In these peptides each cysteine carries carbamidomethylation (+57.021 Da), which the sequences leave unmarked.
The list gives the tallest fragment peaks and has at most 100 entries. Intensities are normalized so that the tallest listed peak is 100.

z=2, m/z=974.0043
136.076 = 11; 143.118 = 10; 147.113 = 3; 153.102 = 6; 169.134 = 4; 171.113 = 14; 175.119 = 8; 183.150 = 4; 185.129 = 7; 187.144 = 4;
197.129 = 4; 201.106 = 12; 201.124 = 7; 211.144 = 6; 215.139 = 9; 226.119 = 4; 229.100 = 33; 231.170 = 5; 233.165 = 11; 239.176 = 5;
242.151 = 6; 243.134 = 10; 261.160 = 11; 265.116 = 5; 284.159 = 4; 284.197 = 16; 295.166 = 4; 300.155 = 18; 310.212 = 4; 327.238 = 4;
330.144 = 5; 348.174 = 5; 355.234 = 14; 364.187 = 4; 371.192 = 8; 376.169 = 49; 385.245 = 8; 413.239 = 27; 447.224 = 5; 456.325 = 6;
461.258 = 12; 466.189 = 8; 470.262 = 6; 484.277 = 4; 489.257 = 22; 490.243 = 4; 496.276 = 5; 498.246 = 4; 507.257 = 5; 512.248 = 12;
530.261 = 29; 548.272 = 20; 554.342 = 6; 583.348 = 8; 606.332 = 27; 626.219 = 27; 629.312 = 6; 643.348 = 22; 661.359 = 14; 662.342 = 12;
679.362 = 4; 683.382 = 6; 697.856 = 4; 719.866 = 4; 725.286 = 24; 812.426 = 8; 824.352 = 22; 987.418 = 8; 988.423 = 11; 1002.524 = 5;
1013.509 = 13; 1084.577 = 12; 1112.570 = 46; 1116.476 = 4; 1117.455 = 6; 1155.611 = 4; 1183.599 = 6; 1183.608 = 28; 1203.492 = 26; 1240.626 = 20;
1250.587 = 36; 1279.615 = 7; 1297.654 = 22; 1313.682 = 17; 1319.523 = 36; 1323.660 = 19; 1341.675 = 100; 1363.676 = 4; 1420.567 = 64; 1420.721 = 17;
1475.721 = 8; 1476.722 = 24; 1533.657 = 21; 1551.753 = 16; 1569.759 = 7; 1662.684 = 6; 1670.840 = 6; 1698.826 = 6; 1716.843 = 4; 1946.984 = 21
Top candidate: RGQVLEESNVAGTPMFIV
Assignment confidence: very strong, 99%
Elemental formula: C85H139N23O27S
Calculated monoisotopic mass: 1945.9931 Da
Observed mass: 1945.994 Da
Termini: one end was not made by the enzyme
Ion assignments: 1341.675 [b13] | 376.169 [internal-PMF] | 1112.570 [b10] | 1183.608 [b11] | 606.332 [y5] | 548.272 [b10-NH3^2] | 1240.626 [b12] | 1323.660 [b13-H2O] | 1313.682 [a13] | 1420.721 [b14-H2O] | 1551.753 [b15-H2O] | 1013.509 [b9] | 1084.577 [a10] | 662.342 [b13-H2O^2] | 812.426 [b7] | 1569.759 [b15] | 1698.826 [b16-H2O] | 554.342 [b5] | 683.382 [b6] | 470.262 [internal-QVLE] | 231.170 [y2] | 507.257 [b9^2] | 1716.843 [b16] | 1155.611 [a11] | 498.246 [b9-H2O^2] | 719.866 [b14^2]

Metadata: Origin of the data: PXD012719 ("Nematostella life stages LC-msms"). The sample analysed here came from Nematostella vectensis. Digestion of the proteins employed trypsin. MS used: Q Exactive. The software merged each recognised isotope cluster into one peak at charge 1.